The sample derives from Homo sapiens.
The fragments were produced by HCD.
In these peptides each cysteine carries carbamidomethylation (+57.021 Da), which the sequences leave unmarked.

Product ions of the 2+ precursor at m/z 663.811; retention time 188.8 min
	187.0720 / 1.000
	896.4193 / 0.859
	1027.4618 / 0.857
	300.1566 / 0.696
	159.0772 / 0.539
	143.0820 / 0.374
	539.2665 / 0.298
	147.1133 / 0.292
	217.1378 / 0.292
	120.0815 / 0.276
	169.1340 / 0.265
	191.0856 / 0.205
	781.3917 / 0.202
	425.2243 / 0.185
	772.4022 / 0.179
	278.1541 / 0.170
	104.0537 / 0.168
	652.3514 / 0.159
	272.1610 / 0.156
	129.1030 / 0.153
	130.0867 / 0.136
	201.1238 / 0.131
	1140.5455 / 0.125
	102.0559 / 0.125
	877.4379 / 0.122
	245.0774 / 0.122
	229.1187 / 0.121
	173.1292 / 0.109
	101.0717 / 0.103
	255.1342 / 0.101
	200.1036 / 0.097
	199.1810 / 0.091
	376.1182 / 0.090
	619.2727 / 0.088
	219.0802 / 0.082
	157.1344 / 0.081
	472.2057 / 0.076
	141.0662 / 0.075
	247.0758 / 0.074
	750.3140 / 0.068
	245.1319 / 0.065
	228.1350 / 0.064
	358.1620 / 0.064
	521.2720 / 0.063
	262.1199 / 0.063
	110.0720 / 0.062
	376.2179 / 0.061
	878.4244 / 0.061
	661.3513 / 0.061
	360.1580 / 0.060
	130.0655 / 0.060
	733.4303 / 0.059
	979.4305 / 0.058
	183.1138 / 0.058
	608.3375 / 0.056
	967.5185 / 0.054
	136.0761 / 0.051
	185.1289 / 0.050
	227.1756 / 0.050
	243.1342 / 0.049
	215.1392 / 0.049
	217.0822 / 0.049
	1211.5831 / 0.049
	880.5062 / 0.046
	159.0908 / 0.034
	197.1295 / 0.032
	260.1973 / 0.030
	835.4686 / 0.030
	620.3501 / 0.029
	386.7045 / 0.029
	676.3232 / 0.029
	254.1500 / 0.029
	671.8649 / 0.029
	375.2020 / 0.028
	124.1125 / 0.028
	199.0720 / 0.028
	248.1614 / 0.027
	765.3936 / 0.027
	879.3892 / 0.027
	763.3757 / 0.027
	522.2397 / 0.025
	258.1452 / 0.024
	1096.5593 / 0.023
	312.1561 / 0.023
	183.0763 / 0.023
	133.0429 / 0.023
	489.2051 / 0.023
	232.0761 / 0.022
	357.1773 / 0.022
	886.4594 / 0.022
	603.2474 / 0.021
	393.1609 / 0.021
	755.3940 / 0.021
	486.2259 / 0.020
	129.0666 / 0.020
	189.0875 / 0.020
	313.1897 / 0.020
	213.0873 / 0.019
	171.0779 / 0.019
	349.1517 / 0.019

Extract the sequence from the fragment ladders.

The neutral mass of the precursor (m/z 663.811, 2+) is 1325.607 Da.

Here is the y series, read from the C-terminus and starting from water plus a proton (19.018):
y1 147.1133: +128.0955 = K
y2 278.1541: +131.0408 = M
y3 425.2243: +147.0702 = F
y4 539.2665: +114.0422 = N
y5 652.3514: +113.0849 = L/I
y6 781.3917: +129.0403 = E
y7 896.4193: +115.0276 = D
y8 1027.4618: +131.0425 = M
y9 1140.5455: +113.0837 = L/I
y10 1211.5831: +71.0376 = A
Beyond the last y ion, up to the whole peptide (MH+): 115.03 = D

From the N-terminus, the b series, with one proton (1.007) as its origin:
b? 187.0720: +186.0647 = tentatively W, or A + D, or E + G, order unknown
b? 300.1566: +113.0846 = L/I

DALMDEINFMK matches; calculated mass 1325.600 Da. The masses do not tell L from I, so that choice is not read from the ladders.

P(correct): 99%
Ion assignments:
* 147.1133 = y1
* 278.1541 = y2
* 425.2243 = y3
* 539.2665 = y4
* 652.3514 = y5
* 781.3917 = y6
* 896.4193 = y7
* 1027.4618 = y8
* 1140.5455 = y9
* 1211.5831 = y10
* 187.0720 = b2
* 300.1566 = b3
* 129.1030 = y1-H2O
* 130.0867 = y1-NH3
* 522.2397 = y4-NH3
* 763.3757 = y6-H2O
* 879.3892 = y7-NH3
* 159.0772 = a2
* 272.1610 = a3
* 157.1344 = internal-AL-CO
* 185.1289 = internal-AL
* 215.1392 = internal-EI-CO
* 217.0822 = internal-DE-CO
* 217.1378 = internal-LM-CO
* 219.0802 = internal-MD-CO
* 228.1350 = internal-IN
* 243.1342 = internal-EI
* 245.0774 = internal-DE
* 245.1319 = internal-LM
* 247.0758 = internal-MD
* 262.1199 = internal-NF
* 357.1773 = internal-EIN
* 358.1620 = internal-DEI
* 360.1580 = internal-LMD
* 375.2020 = internal-INF
* 376.1182 = internal-MDE
* 393.1609 = internal-NFM
* 472.2057 = internal-DEIN
* 489.2051 = internal-LMDE
* 102.0559 = imm(E)
* 104.0537 = imm(M)
* 120.0815 = imm(F)